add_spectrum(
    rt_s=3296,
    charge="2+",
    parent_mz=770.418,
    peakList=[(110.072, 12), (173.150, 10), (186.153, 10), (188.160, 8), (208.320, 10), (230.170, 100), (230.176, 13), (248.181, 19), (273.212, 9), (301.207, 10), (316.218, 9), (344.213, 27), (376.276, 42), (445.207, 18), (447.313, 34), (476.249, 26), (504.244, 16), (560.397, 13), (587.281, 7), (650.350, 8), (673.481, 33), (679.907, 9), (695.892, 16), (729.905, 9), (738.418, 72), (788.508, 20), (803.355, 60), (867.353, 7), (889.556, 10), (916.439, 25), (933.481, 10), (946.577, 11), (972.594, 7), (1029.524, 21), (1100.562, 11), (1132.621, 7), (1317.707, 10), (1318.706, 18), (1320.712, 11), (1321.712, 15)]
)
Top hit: (tmt)-NC(cam)M(ox)TDLLAK(tmt) (secure, 99%)
Modifications: a TMT 6/10/11-plex tag on the N-terminus, carbamidomethylation on C2, oxidation on M3 and a TMT 6/10/11-plex tag on K9 | Chemical formula: C59[13C]8H116N14[15N]2O20S2 | Matched intensity: 70% | Cleavages seen: 8 of 8 | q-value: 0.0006 | Protein match: Receptor expression-enhancing protein 5 (REEP5, Q00765) | Protein positions: 17-25 | Measured neutral mass: 1538.821 Da | Residues whose order the peaks leave open: none
Annotated peaks:
m/z 376.276: y1
m/z 447.313: y2
m/z 560.397: y3
m/z 673.481: y4
m/z 788.508: y5
m/z 889.556: y6
m/z 344.213: b1
m/z 504.244: b2
m/z 867.353: b5
m/z 972.594: y7-CH4SO
m/z 1132.621: y8-CH4SO
m/z 587.281: b3-CH4SO
m/z 803.355: b5-CH4SO
m/z 916.439: b6-CH4SO
m/z 1029.524: b7-CH4SO
m/z 1100.562: b8-CH4SO
m/z 316.218: a1
m/z 476.249: a2
m/z 738.418: parent-CH4SO^2
m/z 230.170: intact tag

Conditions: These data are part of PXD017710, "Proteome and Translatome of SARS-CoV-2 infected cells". Source species: Homo sapiens. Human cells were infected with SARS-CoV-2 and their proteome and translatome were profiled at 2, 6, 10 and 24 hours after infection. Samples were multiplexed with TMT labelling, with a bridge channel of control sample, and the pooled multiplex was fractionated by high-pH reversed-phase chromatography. Sample conditions: run type: fraction series; material: cells; fraction: 6. Enzymatic digestion was performed using trypsin. Spectra were recorded on Q Exactive HF using HCD fragmentation.